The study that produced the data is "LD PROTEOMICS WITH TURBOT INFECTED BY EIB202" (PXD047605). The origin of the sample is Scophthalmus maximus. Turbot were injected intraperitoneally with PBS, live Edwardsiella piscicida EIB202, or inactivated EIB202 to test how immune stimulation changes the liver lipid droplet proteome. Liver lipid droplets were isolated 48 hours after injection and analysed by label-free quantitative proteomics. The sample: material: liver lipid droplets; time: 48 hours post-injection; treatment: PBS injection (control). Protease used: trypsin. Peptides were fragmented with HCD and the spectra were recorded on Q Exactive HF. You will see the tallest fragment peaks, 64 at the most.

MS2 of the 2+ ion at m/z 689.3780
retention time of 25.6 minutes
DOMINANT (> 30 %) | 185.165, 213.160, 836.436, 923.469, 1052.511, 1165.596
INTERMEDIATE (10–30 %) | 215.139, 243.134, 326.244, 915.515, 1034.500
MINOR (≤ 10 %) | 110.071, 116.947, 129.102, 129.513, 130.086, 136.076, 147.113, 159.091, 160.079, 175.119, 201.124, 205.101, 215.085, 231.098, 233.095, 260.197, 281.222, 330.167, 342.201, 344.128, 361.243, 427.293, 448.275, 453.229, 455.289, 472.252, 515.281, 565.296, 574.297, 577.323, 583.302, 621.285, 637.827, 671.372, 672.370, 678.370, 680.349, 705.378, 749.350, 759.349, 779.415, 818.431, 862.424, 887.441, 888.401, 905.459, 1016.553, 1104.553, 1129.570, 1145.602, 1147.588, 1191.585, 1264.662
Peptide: LVLESGTTESTLK [99%]
Formula: C59H104N14O23 | Precursor error: +1.1 ppm | Bond coverage: 12 of 12 | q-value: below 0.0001 | Neutral mass: 1376.741 Da | Order taken from the database: none
Peak labels: 129.102 (y1-H2O+), 130.086 (y1-NH3+), 147.113 (y1+), 185.165 (a2+), 213.160 (b2+), 215.139 (internal TL), 231.098 (internal TE), 243.134 (internal LE), 260.197 (y2+), 326.244 (b3+), 330.167 (internal LES), 342.201 (internal VLE), 361.243 (y3+), 427.293 (a4+), 448.275 (y4+), 453.229 (y9-H2O++), 455.289 (b4+), 574.297 (y11-H2O++), 577.323 (y5+), 583.302 (y11++), 678.370 (y6+), 779.415 (y7+), 818.431 (y8-H2O+), 836.436 (y8+), 905.459 (y9-H2O+), 923.469 (y9+), 1034.500 (y10-H2O+), 1052.511 (y10+), 1147.588 (y11-H2O+), 1165.596 (y11+), 1264.662 (y12+)